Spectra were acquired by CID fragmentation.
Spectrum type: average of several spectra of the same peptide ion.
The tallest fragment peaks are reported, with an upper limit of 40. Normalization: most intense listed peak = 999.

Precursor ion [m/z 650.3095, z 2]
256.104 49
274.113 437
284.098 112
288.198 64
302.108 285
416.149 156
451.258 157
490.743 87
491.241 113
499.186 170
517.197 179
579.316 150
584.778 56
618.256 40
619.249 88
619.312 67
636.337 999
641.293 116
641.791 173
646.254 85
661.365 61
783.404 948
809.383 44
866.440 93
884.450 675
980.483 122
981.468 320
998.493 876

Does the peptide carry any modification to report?
None to report.

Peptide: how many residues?
10 amino acid residues.

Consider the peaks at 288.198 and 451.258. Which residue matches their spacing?
Subtraction gives 163.060, which matches the residue mass of tyrosine (Y) (163.063).

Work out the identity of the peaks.
274.113 (a(2)), 284.098 (b(2)-H2O), 288.198 (y(2)), 302.108 (b(2)), 416.149 (b(3)), 451.258 (y(3)), 490.743 (y(8)-H2O²⁺), 491.241 (y(8)-NH3²⁺), 499.186 (b(4)-H2O), 517.197 (b(4)), 579.316 (y(4)), 619.312 (y(5)-NH3), 636.337 (y(5)), 641.293 (p-H2O²⁺), 641.791 (p-NH3²⁺), 646.254 (b(5)-H2O), 783.404 (y(6)), 866.440 (y(7)-H2O), 884.450 (y(7)), 980.483 (y(8)-H2O), 981.468 (y(8)-NH3), 998.493 (y(8))

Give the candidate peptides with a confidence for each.
DWNTFGQYLR (near certain)

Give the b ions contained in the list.
b2, b3 and b4.

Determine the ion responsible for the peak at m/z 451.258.
The ion at m/z 451.258 is y(3), corresponding to the last 3 residues (YLR), charge 1+.

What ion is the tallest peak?
Ion: y(5). m/z: 636.337. Corresponds to the last 5 residues (GQYLR), charge 1+.

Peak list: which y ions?
y2, y3, y4, y5, y6, y7 and y8.